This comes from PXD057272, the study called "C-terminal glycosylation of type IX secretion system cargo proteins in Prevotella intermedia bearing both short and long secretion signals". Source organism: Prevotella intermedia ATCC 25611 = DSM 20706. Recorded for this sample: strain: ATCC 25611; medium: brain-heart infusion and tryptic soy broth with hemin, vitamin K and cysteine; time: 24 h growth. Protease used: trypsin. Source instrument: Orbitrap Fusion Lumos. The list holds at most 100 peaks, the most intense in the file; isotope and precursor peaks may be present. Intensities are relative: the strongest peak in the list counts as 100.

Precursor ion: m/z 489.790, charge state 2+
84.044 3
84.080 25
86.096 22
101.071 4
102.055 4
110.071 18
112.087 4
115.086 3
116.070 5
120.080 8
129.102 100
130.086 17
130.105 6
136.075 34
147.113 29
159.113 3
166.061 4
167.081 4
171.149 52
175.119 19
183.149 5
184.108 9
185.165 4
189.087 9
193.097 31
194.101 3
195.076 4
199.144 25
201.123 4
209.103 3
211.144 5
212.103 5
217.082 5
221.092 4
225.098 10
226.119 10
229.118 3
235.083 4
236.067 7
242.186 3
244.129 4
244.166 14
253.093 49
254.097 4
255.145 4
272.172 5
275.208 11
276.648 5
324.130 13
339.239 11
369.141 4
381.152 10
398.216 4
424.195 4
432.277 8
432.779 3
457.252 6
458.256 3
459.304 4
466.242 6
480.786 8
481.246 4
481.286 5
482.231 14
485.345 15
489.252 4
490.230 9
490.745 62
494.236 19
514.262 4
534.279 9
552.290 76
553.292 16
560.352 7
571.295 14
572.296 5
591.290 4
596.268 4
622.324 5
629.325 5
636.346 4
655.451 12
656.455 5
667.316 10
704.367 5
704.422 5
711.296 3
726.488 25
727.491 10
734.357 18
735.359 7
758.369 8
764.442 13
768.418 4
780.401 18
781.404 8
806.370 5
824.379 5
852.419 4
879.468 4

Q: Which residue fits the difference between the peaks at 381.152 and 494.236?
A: The residue mass of leucine or isoleucine (L/I) is 113.084, which matches the gap of 113.084.

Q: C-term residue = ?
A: Residue: lysine (K).

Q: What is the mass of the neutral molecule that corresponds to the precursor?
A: Taking the proton mass 1.00728 off the m/z and then multiplying by 2 gives 977.565 Da.

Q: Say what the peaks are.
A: {"129.102": "y1-H2O", "253.093": "b2", "147.113": "y1", "84.080": "imm. K-NH3", "726.488": "y7", "86.096": "imm. L/I", "494.236": "b5", "110.071": "imm. H", "130.086": "y1-NH3", "485.345": "y4", "324.130": "b3", "655.451": "y6", "275.208": "y2", "339.239": "int(PLK)", "225.098": "a2", "381.152": "b4", "727.491": "y7+i", "432.277": "y8²⁺", "480.786": "precursor-H2O²⁺", "466.242": "a5", "130.105": "y1-H2O+i", "656.455": "y6+i", "704.367": "b7", "481.286": "precursor-H2O²⁺+i", "235.083": "b2-H2O", "591.290": "b6", "254.097": "b2+i", "432.779": "y8²⁺+i"}

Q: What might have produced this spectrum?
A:
#1 DHAGLPLKK 99%

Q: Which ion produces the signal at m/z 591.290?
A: The ion b6 accounts for m/z 591.290: the first 6 residues (DHAGLP), charge 1+.

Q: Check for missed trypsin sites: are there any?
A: The count is 1, after K8.